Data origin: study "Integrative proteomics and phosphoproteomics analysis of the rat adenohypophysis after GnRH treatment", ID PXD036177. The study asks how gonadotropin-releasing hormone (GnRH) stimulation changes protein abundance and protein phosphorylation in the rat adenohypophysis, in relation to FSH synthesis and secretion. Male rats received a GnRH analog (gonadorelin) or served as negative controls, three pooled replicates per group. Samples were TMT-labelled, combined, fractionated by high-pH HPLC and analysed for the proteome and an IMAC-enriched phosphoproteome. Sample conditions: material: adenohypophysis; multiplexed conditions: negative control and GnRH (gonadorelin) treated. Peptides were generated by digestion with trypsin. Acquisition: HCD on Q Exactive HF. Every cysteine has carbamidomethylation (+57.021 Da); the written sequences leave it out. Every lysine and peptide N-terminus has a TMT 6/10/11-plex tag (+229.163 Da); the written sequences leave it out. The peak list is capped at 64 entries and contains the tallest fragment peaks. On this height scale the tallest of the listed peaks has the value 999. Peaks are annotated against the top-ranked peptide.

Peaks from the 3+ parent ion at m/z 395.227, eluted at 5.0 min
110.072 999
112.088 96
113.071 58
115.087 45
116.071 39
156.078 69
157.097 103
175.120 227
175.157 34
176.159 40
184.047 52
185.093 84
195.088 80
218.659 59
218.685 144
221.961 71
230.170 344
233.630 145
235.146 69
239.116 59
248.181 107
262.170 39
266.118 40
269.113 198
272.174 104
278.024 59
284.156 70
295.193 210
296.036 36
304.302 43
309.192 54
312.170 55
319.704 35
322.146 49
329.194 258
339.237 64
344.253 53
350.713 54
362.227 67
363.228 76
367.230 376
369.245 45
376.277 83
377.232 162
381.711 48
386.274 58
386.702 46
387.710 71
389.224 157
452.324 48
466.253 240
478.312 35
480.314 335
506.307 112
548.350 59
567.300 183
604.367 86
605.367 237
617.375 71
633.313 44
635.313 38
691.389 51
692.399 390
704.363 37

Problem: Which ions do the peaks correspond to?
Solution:
175.120 → y1
272.174 → y2
329.194 → y3
466.253 → y4
233.630 → y4^2
567.300 → y5
284.156 → y5^2
704.363 → y6
367.230 → b1
480.314 → b2
617.375 → b3
309.192 → b3^2
312.170 → y3-NH3
350.713 → b4-H2O^2
339.237 → a1
452.324 → a2
389.224 → precursor-H2O^3
195.088 → internal HG
239.116 → internal HT
110.072 → Imm-H
112.088 → Imm-R-NH3
230.170 → tag ion

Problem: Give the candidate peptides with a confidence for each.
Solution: HLHTHGPR
P(correct): 99%

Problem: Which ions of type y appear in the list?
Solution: y1, y2, y3, y4, y5 and y6.

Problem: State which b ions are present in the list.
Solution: b1, b2 and b3.

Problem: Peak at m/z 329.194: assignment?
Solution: The signal at m/z 329.194 corresponds to y3, namely the last 3 residues (GPR), charge 1+.

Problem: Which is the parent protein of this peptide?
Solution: Transcription factor YY2 (Yy1, Q8CHJ4), residues 313 to 320.